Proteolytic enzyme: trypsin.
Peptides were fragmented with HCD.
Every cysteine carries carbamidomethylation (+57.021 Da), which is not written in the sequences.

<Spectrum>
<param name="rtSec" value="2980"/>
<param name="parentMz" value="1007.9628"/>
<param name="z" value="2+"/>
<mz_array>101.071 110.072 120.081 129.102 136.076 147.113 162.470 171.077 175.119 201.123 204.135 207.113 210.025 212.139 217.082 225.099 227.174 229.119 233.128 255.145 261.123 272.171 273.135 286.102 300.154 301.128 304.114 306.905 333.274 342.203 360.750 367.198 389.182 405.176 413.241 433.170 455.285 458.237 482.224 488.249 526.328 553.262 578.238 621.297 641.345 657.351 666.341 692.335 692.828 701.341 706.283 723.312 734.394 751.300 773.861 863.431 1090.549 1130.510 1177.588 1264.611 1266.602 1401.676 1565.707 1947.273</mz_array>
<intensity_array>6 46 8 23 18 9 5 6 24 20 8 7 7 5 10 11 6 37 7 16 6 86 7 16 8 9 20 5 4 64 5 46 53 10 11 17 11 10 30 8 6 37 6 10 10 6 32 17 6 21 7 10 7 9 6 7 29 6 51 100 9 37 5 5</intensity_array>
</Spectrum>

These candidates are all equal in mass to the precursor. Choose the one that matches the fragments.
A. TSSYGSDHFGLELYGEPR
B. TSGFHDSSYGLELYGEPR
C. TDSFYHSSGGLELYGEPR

TDSFYHSSGGLELYGEPR, option C. Count of matched b and y ions: 6 for A, 6 for B and 14 for C.

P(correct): 0.99
Identified fragments: 1264.611 [y12]; 272.171 [y2]; 1177.588 [y11]; 110.072 [immonium H]; 1401.676 [y13]; 1090.549 [y10]; 175.119 [y1]; 701.341 [y13++]; 304.114 [b3]; 136.076 [immonium Y]; 692.335 [y13-H2O++]; 433.170 [b4-H2O]; 255.145 [y2-NH3]; 286.102 [b3-H2O]; 225.099 [internal-HS]; 413.241 [internal-GLEL]; 621.297 [y5]; 217.082 [b2]; 723.312 [a6]; 458.237 [y4]; 301.128 [internal-YH]; 751.300 [b6]; 300.154 [internal-GLE]; 120.081 [immonium F]; 863.431 [y7]; 734.394 [y6]; 273.135 [internal-YH-CO]; 773.861 [y14-H2O++]; 692.828 [y13-NH3++]